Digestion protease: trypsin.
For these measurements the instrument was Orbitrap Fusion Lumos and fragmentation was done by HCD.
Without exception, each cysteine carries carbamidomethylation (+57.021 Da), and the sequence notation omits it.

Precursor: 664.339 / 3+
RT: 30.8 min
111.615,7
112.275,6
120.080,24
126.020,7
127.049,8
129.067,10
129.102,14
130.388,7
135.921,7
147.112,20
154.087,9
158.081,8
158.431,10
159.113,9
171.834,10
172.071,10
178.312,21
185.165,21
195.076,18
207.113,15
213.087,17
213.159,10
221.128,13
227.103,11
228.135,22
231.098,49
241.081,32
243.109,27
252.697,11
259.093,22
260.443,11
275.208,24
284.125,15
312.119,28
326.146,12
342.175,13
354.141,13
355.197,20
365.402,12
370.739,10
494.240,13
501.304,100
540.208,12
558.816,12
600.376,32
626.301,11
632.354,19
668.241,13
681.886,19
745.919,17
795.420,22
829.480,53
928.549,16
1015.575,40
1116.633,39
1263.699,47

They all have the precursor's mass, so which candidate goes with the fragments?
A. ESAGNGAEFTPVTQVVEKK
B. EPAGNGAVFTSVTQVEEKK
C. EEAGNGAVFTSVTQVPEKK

EEAGNGAVFTSVTQVPEKK, choice C. Matched b and y ions stand at 2 for A, 4 for B and 14 for C.

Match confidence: 99%
Peak labels: 120.08 -> imm. F, 129.07 -> internal-AG, 129.10 -> y1-H2O, 147.11 -> y1, 172.07 -> internal-GN, 227.10 -> internal-PE, 228.14 -> internal-QV, 231.10 -> a2, 241.08 -> b2-H2O, 243.11 -> internal-AGN, 259.09 -> b2, 275.21 -> y2, 312.12 -> b3-H2O, 342.18 -> internal-NGAV, 355.20 -> internal-PEK, 501.30 -> y4, 540.21 -> b6-H2O, 558.82 -> y10++, 600.38 -> y5, 632.35 -> y11++, 681.89 -> y12++, 745.92 -> y14++, 829.48 -> y7, 928.55 -> y8, 1015.58 -> y9, 1116.63 -> y10, 1263.70 -> y11